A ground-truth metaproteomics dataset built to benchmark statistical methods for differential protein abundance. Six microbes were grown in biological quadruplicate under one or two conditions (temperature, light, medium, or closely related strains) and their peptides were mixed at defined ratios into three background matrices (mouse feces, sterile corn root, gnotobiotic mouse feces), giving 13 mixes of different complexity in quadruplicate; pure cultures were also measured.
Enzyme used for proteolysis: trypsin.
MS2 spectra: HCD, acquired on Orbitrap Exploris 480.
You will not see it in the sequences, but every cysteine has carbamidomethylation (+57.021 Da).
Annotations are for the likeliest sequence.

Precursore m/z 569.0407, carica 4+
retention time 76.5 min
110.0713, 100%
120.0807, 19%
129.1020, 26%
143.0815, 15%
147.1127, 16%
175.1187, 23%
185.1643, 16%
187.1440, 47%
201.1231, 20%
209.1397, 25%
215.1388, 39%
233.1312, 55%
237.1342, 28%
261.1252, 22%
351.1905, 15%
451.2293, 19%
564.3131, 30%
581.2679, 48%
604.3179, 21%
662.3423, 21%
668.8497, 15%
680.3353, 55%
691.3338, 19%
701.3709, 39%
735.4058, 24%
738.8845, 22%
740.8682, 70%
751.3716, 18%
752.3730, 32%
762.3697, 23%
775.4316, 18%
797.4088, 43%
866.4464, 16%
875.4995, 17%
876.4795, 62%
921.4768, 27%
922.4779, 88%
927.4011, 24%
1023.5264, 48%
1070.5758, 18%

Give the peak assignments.
110.0713: immonium H
120.0807: immonium F
175.1187: y1
209.1397: a2
237.1342: b2
351.1905: y5(2+)
451.2293: y3
564.3131: y4
581.2679: b5
604.3179: y10(2+)
680.3353: b6
701.3709: y5
740.8682: y13(2+)
797.4088: y14(2+)
1070.5758: y9

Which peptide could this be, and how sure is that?
HVESQVLGDTHGNVVHLFER
How sure: 99%

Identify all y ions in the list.
y1, y3, y4, y5, y9, y10, y13 and y14.

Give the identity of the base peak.
The annotation at m/z 110.0713 is immonium H, which stands for the immonium ion of histidine.

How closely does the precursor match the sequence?
We calculate m/z 569.0410, so the error is -0.5 ppm.

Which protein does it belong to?
Pyruvate carboxylase (RL4638, Q1MAB7, Rhizobium johnstonii), residues 216 to 235 (not unique: other genes encoding it, 10).